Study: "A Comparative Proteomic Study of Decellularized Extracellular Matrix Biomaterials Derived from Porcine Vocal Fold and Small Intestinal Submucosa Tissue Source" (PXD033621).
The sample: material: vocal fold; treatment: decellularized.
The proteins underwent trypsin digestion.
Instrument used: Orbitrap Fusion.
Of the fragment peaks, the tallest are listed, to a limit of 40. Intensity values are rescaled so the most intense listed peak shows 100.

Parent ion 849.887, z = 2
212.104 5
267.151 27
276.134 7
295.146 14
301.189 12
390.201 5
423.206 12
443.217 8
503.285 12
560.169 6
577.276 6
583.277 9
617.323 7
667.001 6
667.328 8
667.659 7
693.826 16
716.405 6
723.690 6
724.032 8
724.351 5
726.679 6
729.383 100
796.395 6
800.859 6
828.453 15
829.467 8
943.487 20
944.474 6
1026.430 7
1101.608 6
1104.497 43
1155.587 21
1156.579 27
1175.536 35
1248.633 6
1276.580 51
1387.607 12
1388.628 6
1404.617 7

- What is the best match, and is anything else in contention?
  FFQTAC[Carboxymethyl]DVPELQDK (secure)

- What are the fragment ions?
  a2 at 267.151, internal FQ at 276.134, b2 at 295.146, y3 at 390.201, b3 at 423.206, y4 at 503.285, b5-H2O at 577.276, internal PELQD at 583.277, y12-H2O^2 at 693.826, y6 at 729.383, y7 at 828.453, y8 at 943.487, y9 at 1104.497, y10 at 1175.536, y11 at 1276.580, y12-NH3 at 1387.607

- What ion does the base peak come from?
  The ion y6 gives the peak at m/z 729.383; it corresponds to the last 6 residues (PELQDK), charge 1+.

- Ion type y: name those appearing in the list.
  y3, y4, y6, y7, y8, y9, y10 and y11.